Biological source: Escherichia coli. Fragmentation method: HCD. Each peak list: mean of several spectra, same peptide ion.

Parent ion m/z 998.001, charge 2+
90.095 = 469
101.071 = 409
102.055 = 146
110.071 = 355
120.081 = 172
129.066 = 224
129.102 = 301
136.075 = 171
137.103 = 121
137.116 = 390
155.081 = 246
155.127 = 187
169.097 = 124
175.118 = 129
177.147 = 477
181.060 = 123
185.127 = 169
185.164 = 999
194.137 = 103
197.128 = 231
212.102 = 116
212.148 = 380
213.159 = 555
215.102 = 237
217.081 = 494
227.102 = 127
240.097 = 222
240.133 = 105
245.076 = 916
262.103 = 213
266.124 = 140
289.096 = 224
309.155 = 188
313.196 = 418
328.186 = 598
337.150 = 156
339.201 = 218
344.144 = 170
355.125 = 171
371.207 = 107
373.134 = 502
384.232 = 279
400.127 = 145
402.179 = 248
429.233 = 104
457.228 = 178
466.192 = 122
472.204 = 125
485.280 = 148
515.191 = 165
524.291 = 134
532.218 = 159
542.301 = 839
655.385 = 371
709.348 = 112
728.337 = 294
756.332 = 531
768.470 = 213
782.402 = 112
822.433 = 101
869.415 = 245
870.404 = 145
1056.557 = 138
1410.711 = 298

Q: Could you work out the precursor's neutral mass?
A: Result 1993.987 Da; calc: (m/z − 1.00728) × 2.

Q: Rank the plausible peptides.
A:
  IVDEQPGAEC(cam)QLIGTATGK(+8), very high, 99%

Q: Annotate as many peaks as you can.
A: 101.071 imm(Q); 102.055 imm(E); 137.116 y(1)-H2O; 155.127 y(1); 185.164 a(2); 194.137 y(2)-H2O; 212.148 y(2); 213.159 b(2); 313.196 y(3); 328.186 b(3); 344.144 VDE internal; 355.125 DEQ-H2O internal; 373.134 DEQ internal; 384.232 y(4); 402.179 C(cam)QL internal; 429.233 a(4); 457.228 b(4); 472.204 VDEQ internal; 485.280 y(5); 515.191 PGAEC(cam) internal; 524.291 y(6)-H2O; 542.301 y(6); 655.385 y(7); 768.470 y(8); 1056.557 y(10); 1410.711 y(14)

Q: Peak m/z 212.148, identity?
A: That's y(2) at m/z 212.148, in other words the last 2 residues (GK), charge 1+.

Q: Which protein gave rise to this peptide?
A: Uncharacterized protein YjeI (yjeI, P0AF70), residues 34 to 52.